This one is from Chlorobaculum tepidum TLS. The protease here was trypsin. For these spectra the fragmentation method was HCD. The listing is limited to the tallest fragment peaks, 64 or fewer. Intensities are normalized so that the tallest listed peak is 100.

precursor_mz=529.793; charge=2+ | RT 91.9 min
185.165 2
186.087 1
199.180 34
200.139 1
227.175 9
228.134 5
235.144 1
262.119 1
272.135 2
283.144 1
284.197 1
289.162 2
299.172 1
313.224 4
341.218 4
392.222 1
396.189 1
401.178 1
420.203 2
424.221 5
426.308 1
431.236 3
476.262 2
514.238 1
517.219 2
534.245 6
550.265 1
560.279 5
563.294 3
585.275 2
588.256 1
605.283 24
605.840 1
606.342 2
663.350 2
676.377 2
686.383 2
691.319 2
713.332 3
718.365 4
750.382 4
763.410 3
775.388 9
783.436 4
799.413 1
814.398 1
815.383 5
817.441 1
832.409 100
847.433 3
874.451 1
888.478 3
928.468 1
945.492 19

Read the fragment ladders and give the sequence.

A neutral mass of 1057.571 Da follows from the precursor at m/z 529.793 with charge 2+.

Take water plus a proton (19.018) as the start and read the y series from the C-terminus:
y2 289.162: +270.144 = maybe N + R; order not shown
y3 420.203: +131.041 = M
y4 534.245: +114.042 = N
y5 605.283: +71.038 = A
y6 718.365: +113.082 = L/I
y7 775.388: +57.023 = G
y8 832.409: +57.021 = G
y9 945.492: +113.083 = L/I
Final y -> MH+: 113.09 = L/I

In the b series, reading runs from the N-terminus and begins at a proton (1.007):
b2 227.175: +226.168 = a mass that would fit L/I + L/I
b3 284.197: +57.022 = G
b4 341.218: +57.021 = G

So far the sequence reads LLGGLANM<270.144>, with masses in place of the unread parts. Each L may be isoleucine.

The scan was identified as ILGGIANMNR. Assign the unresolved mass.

270.144 Da is NR, whose residues add up to 270.144.
Total: 1057.570 Da calculated, 1057.571 Da from the precursor.

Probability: 0.99
What each peak is:
289.162,y2 +NR
420.203,y3 +M
534.245,y4 +N
605.283,y5 +A
718.365,y6 +I
775.388,y7 +G
832.409,y8 +G
945.492,y9 +L
227.175,b2 +IL
284.197,b3 +G
341.218,b4 +G
272.135,y2-NH3
517.219,y4-NH3
588.256,y5-NH3
815.383,y8-NH3
928.468,y9-NH3
199.180,a2
313.224,a4
186.087,internal-AN
228.134,internal-LGG
299.172,internal-IAN
Probable co-eluting peptide: QRNDAQISLSPGFR, 3+, precursor 530.28. Ions: y4 476.262, b4 514.238, y5 563.294, b5 585.275, y6 676.377, b6 713.332, y7 763.410